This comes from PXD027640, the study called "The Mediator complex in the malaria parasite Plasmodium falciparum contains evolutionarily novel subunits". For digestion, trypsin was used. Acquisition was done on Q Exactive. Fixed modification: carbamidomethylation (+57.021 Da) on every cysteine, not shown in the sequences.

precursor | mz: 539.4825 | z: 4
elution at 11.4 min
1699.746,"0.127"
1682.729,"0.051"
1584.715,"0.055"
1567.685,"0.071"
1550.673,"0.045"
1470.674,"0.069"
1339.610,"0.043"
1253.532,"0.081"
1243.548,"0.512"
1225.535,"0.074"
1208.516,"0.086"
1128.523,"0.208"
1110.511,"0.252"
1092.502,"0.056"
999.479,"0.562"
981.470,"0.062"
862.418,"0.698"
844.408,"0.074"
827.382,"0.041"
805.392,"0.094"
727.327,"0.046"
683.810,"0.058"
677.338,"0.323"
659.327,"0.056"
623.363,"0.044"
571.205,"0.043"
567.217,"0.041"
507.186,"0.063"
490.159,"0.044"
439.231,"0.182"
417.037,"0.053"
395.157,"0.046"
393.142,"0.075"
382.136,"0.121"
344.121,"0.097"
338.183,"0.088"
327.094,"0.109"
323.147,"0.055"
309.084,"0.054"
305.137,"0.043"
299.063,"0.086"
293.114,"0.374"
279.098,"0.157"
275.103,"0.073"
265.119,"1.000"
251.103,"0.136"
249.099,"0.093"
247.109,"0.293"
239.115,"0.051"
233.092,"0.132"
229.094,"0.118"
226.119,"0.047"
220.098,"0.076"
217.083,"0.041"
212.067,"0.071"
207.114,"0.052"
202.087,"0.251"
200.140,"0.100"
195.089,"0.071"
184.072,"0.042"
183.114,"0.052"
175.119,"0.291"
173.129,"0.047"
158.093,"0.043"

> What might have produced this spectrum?
YEYDNNIDEHGQHTTYR, 0.99

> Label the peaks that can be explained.
y1-NH3 at 158.093 | y1 at 175.119 | HG internal at 195.089 | NN internal at 229.094 | HT internal at 239.115 | YD-CO internal at 251.103 | a2 at 265.119 | b2-H2O at 275.103 | YD internal at 279.098 | b2 at 293.114 | HGQ internal at 323.147 | y2 at 338.183 | DNN internal at 344.121 | DEH internal at 382.136 | YDN internal at 393.142 | y3 at 439.231 | YDNN internal at 507.186 | b4 at 571.205 | y5-H2O at 659.327 | y5 at 677.338 | y12-NH3²⁺ at 727.327 | y6 at 805.392 | y7-H2O at 844.408 | y7 at 862.418 | y8-H2O at 981.470 | y8 at 999.479 | y9-H2O at 1110.511 | y9 at 1128.523 | y10-H2O at 1225.535 | y10 at 1243.548 | y11-NH3 at 1339.610 | y12 at 1470.674 | y13-NH3 at 1567.685 | y13 at 1584.715 | y14-NH3 at 1682.729 | y14 at 1699.746

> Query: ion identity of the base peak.
The peak at m/z 265.119 is the ion a2, which here means the first 2 residues (YE), charge 1+, minus CO.

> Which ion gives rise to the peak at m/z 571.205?
Peak at m/z 571.205, assigned b4: the first 4 residues (YEYD), charge 1+.

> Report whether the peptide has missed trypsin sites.
There are none.